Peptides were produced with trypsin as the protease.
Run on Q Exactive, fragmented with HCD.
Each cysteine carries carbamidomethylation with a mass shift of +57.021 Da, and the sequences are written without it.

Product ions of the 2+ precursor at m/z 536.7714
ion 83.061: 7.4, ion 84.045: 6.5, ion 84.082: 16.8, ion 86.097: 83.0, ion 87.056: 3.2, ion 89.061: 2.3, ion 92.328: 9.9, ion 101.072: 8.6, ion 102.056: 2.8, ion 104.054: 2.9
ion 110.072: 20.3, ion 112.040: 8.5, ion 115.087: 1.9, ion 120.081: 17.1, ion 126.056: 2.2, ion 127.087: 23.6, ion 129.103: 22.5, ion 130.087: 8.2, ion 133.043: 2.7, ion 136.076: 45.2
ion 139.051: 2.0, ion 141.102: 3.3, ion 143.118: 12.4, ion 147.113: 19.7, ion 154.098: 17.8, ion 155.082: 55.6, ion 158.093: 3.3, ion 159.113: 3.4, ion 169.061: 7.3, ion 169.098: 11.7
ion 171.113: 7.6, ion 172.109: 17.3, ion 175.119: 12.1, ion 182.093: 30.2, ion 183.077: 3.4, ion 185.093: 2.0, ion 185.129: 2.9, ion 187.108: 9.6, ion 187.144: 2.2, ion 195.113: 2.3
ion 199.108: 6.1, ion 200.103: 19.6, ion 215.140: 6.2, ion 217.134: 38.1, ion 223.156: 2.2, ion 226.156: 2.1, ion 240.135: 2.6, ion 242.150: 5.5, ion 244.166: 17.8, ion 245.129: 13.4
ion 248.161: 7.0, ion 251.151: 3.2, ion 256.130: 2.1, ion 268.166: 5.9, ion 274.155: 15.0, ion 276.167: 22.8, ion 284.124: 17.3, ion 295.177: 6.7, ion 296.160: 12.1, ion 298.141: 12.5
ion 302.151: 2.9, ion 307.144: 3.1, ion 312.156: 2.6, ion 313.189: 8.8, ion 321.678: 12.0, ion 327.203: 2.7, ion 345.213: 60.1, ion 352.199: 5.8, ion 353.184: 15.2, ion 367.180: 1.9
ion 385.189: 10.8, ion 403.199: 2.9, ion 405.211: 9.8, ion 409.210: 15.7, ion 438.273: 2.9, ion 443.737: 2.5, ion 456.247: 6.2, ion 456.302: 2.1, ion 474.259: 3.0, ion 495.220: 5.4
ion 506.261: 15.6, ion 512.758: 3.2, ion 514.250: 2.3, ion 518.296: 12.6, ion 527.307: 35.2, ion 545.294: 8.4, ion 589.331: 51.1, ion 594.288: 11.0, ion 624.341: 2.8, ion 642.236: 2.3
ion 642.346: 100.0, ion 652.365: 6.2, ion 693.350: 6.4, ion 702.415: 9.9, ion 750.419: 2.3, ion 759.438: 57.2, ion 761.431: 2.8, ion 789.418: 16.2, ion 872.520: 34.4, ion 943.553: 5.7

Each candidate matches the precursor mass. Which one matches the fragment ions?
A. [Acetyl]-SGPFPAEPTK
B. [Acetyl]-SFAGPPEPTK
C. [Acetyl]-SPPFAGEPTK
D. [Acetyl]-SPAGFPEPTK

A fits best. Matches among the b and y ions: 10 for A, 4 for B, 4 for C and 5 for D.

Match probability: 99%
Peak assignments:
imm E-H2O: 84.045
imm K-NH3: 84.082
a1: 102.056
imm F: 120.081
y1-H2O: 129.103
y1-NH3: 130.087
y1: 147.113
b2-H2O: 169.061
y2: 248.161
a3: 256.130
b3: 284.124
int. PAE: 298.141
int. GPF: 302.151
y6++: 321.678
y3-H2O: 327.203
y3: 345.213
y8++: 443.737
y4-H2O: 456.247
y4: 474.259
y5: 545.294
y6-H2O: 624.341
y6: 642.346
y7: 789.418
Likely co-fragmented peptide: QAIGIALETR, charge 2, m/z 536.31; its peaks: y1 175.119, b2 200.103, y2 276.167, b3 313.189, y3 405.211, y4 518.296, y5 589.331, y6 702.415, y7 759.438, y8 872.520, y9 943.553